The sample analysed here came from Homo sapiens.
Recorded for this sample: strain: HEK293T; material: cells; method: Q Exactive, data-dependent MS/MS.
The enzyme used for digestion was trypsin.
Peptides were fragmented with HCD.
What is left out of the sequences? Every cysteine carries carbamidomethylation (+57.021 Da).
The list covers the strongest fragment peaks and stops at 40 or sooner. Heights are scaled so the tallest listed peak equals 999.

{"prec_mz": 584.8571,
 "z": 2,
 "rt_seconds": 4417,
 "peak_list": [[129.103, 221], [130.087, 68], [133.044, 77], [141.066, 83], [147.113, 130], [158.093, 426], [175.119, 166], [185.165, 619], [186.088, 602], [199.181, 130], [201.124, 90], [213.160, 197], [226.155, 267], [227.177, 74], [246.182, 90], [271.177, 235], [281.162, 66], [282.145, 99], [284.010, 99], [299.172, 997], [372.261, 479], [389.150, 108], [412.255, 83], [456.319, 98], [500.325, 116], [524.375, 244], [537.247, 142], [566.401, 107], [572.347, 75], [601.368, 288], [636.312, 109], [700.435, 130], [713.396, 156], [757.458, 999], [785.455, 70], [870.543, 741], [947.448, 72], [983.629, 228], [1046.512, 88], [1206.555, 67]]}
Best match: NALLGVTGAPKK
Estimated confidence: 99%
Chemical formula: C52H93N15O15
Error: +1.8 ppm
Taxon: Homo sapiens
Measured neutral mass: 1167.700 Da
Residues whose order the peaks leave open: N1-A2, G8-A9, P10-K11
Explained peaks:
mz,ion
757.458,y8
299.172,b3
870.543,y9
186.088,b2
372.261,y3
158.093,a2
601.368,y6
226.155,int PK
271.177,a3
983.629,y10
129.103,y1-18
199.181,int LL-28
147.113,y1
700.435,y7
500.325,y5
282.145,b3-17
201.124,int VT
412.255,b4
227.177,int LL
130.087,y1-17
281.162,b3-18